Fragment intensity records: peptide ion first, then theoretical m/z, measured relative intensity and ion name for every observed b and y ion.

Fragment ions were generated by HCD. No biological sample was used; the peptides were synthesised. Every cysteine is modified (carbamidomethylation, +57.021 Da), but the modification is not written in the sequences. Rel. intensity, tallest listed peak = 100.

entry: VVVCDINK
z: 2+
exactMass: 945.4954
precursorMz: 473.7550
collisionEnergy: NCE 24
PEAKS
199.1441;33 "b2", 261.1557;4 "y2", 298.2125;2 "b3", 374.2398;3 "y3", 374.6866;13 "y6²⁺", 424.2207;3 "y7²⁺", 489.2667;3 "y4", 649.2974;25 "y5", 748.3658;100 "y6", 847.4342;13 "y7"

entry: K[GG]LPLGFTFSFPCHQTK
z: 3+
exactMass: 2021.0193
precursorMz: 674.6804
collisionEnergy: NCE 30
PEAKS
147.1128;5 "y1", 248.1605;4 "y2", 337.1580;1 "y5²⁺", 356.2292;28 "b2", 376.2191;5 "y3", 385.6843;19 "y6²⁺", 385.7316;2 "b6²⁺", 436.2554;3 "b7²⁺", 459.2185;7 "y7²⁺", 502.7346;3 "y8²⁺"
513.2780;10 "y4", 566.3660;3 "b4", 576.2687;2 "y9²⁺", 623.3875;6 "b5", 626.7926;5 "y10²⁺", 673.3086;7 "y5", 700.3268;2 "y11²⁺", 728.8375;13 "y12²⁺", 770.3614;78 "y6", 785.3796;6 "y13²⁺"
833.9059;100 "y14²⁺", 871.5036;9 "b7", 890.4480;8 "y15²⁺", 917.4298;17 "y7", 1004.4619;24 "y8", 1018.5720;2 "b8", 1105.6040;3 "b9", 1151.5303;12 "y9", 1252.5779;11 "y10", 1456.6678;6 "y12"

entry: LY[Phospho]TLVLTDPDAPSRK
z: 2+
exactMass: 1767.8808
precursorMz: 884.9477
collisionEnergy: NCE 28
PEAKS
147.1128;1 "y1", 357.1210;22 "b2", 458.1687;39 "b3", 487.2987;20 "y4", 558.3358;33 "y5", 571.2527;49 "b4", 656.3670;2 "y12²⁺", 670.3212;45 "b5", 673.3628;1 "y6", 706.8908;16 "y13²⁺"
770.4155;100 "y7", 783.4052;13 "b6", 828.4056;2 "y14²⁺", 885.4424;100 "y8", 986.4902;51 "y9", 999.4799;12 "b8", 1099.5742;89 "y10", 1198.6426;30 "y11", 1211.5596;4 "b10", 1282.5967;2 "b11"
1311.7267;10 "y12", 1412.7744;9 "y13"

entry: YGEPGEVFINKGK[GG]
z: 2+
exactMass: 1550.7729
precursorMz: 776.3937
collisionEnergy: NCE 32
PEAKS
221.0921;54 "b2", 261.1557;18 "y1", 318.1772;29 "y2", 350.1347;20 "b3", 446.2722;42 "y3", 447.1874;4 "b4", 504.2089;4 "b5", 560.3151;68 "y4", 601.8300;92 "y10²⁺", 633.2515;9 "b6"
673.3992;46 "y5", 732.3199;6 "b7", 820.4676;100 "y6", 919.5359;43 "y7", 992.4724;3 "b9", 1048.5786;10 "y8", 1105.6000;28 "y9", 1202.6528;50 "y10"

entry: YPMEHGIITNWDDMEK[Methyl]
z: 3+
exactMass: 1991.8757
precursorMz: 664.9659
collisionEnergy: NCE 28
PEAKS
161.1284;6 "y1", 261.1234;9 "b2", 290.1711;6 "y2", 329.6363;6 "b5²⁺", 358.1471;19 "b6²⁺", 414.6891;28 "b7²⁺", 421.2115;21 "y3", 471.2311;9 "b8²⁺", 536.2385;38 "y4", 651.2654;100 "y5"
715.2868;26 "b6", 828.3709;99 "b7", 837.3447;93 "y6", 866.8871;8 "y14²⁺", 915.4135;45 "y15²⁺", 941.4550;38 "b8", 951.3876;78 "y7", 1052.4353;96 "y8", 1156.5455;18 "b10", 1165.5194;26 "y9"

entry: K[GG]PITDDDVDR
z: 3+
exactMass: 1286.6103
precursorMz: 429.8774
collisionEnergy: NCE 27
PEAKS
175.1190;49 "y1", 195.1108;7 "y3²⁺", 277.6685;7 "b4²⁺", 290.1459;99 "y2", 310.1377;5 "y5²⁺", 335.1819;5 "b5²⁺", 340.1979;34 "b2", 389.2143;100 "y3", 392.6954;8 "b6²⁺", 453.2820;93 "b3"
504.2412;90 "y4", 554.3297;22 "b4", 619.2682;67 "y5", 669.3566;40 "b5", 734.2952;45 "y6", 784.3835;20 "b6", 835.3428;25 "y7", 899.4105;26 "b7"

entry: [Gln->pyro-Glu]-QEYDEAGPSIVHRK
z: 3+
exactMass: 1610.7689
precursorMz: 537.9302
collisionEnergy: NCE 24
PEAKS
241.0819;11 "b2", 270.1743;2 "y4²⁺", 303.2139;1 "y2", 404.1452;10 "b3", 418.7587;12 "y7²⁺", 440.2728;3 "y3", 447.2694;82 "y8²⁺", 482.7880;100 "y9²⁺", 519.1722;21 "b4", 539.3412;4 "y4"
547.3093;63 "y10²⁺", 604.8228;98 "y11²⁺", 648.2148;8 "b5", 686.3544;32 "y12²⁺", 719.2519;2 "b6", 836.5101;1 "y7"

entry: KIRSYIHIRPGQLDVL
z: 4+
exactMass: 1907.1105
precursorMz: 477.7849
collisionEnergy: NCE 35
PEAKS
132.1019;62 "y1", 231.1703;5 "y2", 381.2371;3 "b6²⁺", 398.2874;1 "b3", 441.2666;3 "b11³⁺", 449.7665;21 "b7²⁺", 483.9528;26 "b12³⁺", 506.3085;4 "b8²⁺", 521.6475;6 "b13³⁺", 559.9897;94 "b14³⁺"
584.3591;11 "b9²⁺", 593.0126;1 "b15³⁺", 648.3828;3 "b5", 661.3962;5 "b11²⁺", 725.4255;29 "b12²⁺", 761.4669;7 "b6", 781.9675;5 "b13²⁺", 839.4810;100 "b14²⁺", 898.5258;1 "b7"

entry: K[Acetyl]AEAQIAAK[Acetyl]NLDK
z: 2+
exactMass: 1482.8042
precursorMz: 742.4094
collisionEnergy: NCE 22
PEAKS
147.1128;5 "y1", 242.1499;46 "b2", 262.1397;11 "y2", 371.1925;42 "b3", 375.2238;6 "y3", 442.2296;28 "b4", 489.2667;31 "y4", 570.2882;34 "b5", 621.8381;5 "y11²⁺", 659.3723;26 "y5"
683.3723;58 "b6", 730.4094;48 "y6", 754.4094;27 "b7", 801.4465;100 "y7", 825.4465;17 "b8", 914.5306;57 "y8", 995.5520;21 "b9", 1042.5891;44 "y9", 1109.5950;7 "b10", 1113.6262;47 "y10"
1222.6790;9 "b11", 1242.6688;58 "y11", 1313.7059;9 "y12", 1337.7059;8 "b12"